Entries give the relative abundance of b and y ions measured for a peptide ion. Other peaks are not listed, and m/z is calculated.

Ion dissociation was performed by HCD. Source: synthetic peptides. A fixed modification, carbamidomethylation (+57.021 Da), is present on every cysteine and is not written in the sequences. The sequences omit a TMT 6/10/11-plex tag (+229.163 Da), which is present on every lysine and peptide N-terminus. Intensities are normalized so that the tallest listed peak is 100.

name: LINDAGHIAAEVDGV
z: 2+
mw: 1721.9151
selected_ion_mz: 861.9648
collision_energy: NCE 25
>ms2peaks
(475.766, 18%) = b7++
(532.309, 18%) = b8++
(567.827, 29%) = b9++
(603.346, 29%) = b10++
(667.867, 100%) = b11++
(685.408, 6%) = b4
(717.401, 53%) = b12++
(774.915, 76%) = b13++
(803.425, 29%) = b14++
(950.526, 12%) = b7
(1063.610, 12%) = b8

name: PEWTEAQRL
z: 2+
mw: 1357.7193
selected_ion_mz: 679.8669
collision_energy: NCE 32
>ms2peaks
(132.102, 6%) = y1
(288.203, 12%) = y2
(416.262, 8%) = y3
(456.266, 74%) = b2
(487.299, 79%) = y4
(614.320, 89%) = b8++
(616.341, 12%) = y5
(642.345, 33%) = b3
(717.389, 18%) = y6
(743.393, 36%) = b4
(872.435, 100%) = b5
(903.468, 67%) = y7
(943.472, 41%) = b6
(1032.511, 14%) = y8
(1071.531, 29%) = b7

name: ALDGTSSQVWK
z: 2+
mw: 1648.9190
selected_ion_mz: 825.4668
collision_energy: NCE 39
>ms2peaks
(301.207, 75%) = b1
(376.276, 69%) = y1
(414.291, 31%) = b2
(529.318, 100%) = b3
(562.355, 71%) = y2
(586.340, 15%) = b4
(661.423, 21%) = y3
(687.387, 16%) = b5
(774.419, 13%) = b6
(789.482, 6%) = y4
(861.452, 12%) = b7
(876.514, 7%) = y5
(963.546, 7%) = y6
(989.510, 27%) = b8
(1064.594, 2%) = y7
(1088.578, 12%) = b9
(1121.615, 13%) = y8
(1236.642, 3%) = y9
(1274.658, 2%) = b10
(1349.726, 3%) = y10

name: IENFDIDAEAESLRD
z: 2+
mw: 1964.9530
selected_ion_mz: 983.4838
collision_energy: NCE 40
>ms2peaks
(290.146, 15%) = y2
(343.254, 78%) = b1
(403.230, 14%) = y3
(472.297, 69%) = b2
(490.262, 58%) = y4
(586.340, 49%) = b3
(619.305, 9%) = y5
(690.342, 46%) = y6
(733.408, 19%) = b4
(819.384, 4%) = y7
(848.435, 100%) = b5
(890.421, 90%) = y8
(961.519, 10%) = b6
(1005.448, 9%) = y9
(1076.546, 38%) = b7
(1118.532, 29%) = y10
(1147.583, 9%) = b8
(1233.559, 4%) = y11
(1276.626, 9%) = b9
(1347.663, 4%) = b10
(1380.628, 3%) = y12
(1494.671, 3%) = y13
(1623.713, 3%) = y14

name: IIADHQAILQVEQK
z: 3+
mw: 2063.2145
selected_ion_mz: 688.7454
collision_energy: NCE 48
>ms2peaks
(343.254, 21%) = b1
(376.276, 34%) = y1
(390.234, 33%) = b5++
(454.264, 45%) = b6++
(456.338, 16%) = b2
(487.298, 5%) = y6++
(489.782, 13%) = b7++
(504.334, 9%) = y2
(527.375, 11%) = b3
(633.377, 11%) = y3
(642.402, 100%) = b4
(732.445, 7%) = y4
(779.461, 18%) = b5
(860.504, 2%) = y5
(907.520, 2%) = b6
(973.588, 2%) = y6

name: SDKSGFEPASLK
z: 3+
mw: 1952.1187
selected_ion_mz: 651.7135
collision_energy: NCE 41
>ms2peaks
(317.202, 11%) = b1
(372.744, 8%) = y5++
(376.276, 82%) = y1
(395.247, 9%) = b3++
(432.229, 56%) = b2
(438.763, 11%) = b4++
(467.274, 30%) = b5++
(489.360, 31%) = y2
(540.808, 48%) = b6++
(576.392, 56%) = y3
(582.827, 2%) = y9++
(605.329, 80%) = b7++
(647.429, 34%) = y4
(653.856, 27%) = b8++
(689.374, 17%) = b9++
(732.890, 15%) = b10++
(744.482, 100%) = y5
(761.456, 13%) = y10++
(818.969, 3%) = y11++
(873.524, 8%) = y6
(876.519, 4%) = b4
(933.541, 6%) = b5
(1020.593, 3%) = y7
(1077.614, 5%) = y8
(1080.609, 9%) = b6
(1164.646, 4%) = y9
(1209.652, 11%) = b7
(1306.704, 2%) = b8
(1377.741, 3%) = b9

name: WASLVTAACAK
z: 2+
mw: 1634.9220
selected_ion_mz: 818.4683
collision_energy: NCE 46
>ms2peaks
(376.276, 42%) = y1
(416.250, 77%) = b1
(447.313, 21%) = y2
(487.287, 63%) = b2
(574.319, 100%) = b3
(575.329, 18%) = y9++
(607.344, 17%) = y3
(678.381, 14%) = y4
(687.403, 45%) = b4
(749.418, 8%) = y5
(786.471, 21%) = b5
(850.465, 11%) = y6
(887.519, 13%) = b6
(949.534, 4%) = y7
(958.556, 3%) = b7
(1029.593, 2%) = b8
(1149.650, 1%) = y9

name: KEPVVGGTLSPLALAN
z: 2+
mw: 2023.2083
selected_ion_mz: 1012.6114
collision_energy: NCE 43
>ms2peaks
(133.061, 13%) = y1
(204.098, 14%) = y2
(317.182, 1%) = y3
(388.219, 1%) = y4
(587.428, 38%) = b1
(598.356, 2%) = y6
(613.879, 100%) = b8++
(670.421, 39%) = b9++
(713.937, 46%) = b10++
(716.471, 50%) = b2
(762.464, 3%) = b11++
(813.523, 9%) = b3
(819.006, 3%) = b12++
(854.524, 1%) = b13++
(912.592, 23%) = b4
(1011.660, 16%) = b5
(1068.682, 7%) = b6
(1125.703, 8%) = b7
(1226.751, 13%) = b8
(1339.835, 6%) = b9
(1426.867, 6%) = b10

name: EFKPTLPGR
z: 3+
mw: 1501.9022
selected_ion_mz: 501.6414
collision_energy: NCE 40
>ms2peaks
(165.100, 2%) = y3++
(175.119, 97%) = y1
(232.140, 6%) = y2
(320.692, 2%) = y6++
(329.193, 63%) = y3
(359.213, 59%) = b1
(432.273, 81%) = b3++
(442.277, 17%) = y4
(480.800, 6%) = b4++
(499.321, 18%) = y7++
(506.281, 24%) = b2
(531.323, 100%) = b5++
(543.325, 12%) = y5
(572.856, 38%) = y8++
(587.865, 44%) = b6++
(636.392, 2%) = b7++
(640.378, 94%) = y6
(664.903, 28%) = b8++
(997.636, 2%) = y7
(1061.640, 2%) = b5

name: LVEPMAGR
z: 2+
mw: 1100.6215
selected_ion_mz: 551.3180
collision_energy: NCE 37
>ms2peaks
(175.119, 39%) = y1
(232.140, 5%) = y2
(303.178, 6%) = y3
(343.254, 43%) = b1
(434.218, 2%) = y4
(442.323, 35%) = b2
(531.271, 100%) = y5
(571.365, 100%) = b3
(660.313, 16%) = y6
(668.418, 9%) = b4
(759.382, 42%) = y7
(799.459, 28%) = b5
(870.496, 13%) = b6

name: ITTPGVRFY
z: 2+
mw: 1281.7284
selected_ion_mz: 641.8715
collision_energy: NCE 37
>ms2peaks
(182.081, 13%) = y1
(329.150, 24%) = y2
(343.254, 71%) = b1
(444.302, 47%) = b2
(477.800, 88%) = b7++
(485.251, 8%) = y3
(545.350, 100%) = b3
(551.335, 12%) = b8++
(584.319, 2%) = y4
(641.341, 8%) = y5
(699.424, 86%) = b5
(738.393, 56%) = y6
(798.492, 35%) = b6
(839.441, 20%) = y7
(940.489, 82%) = y8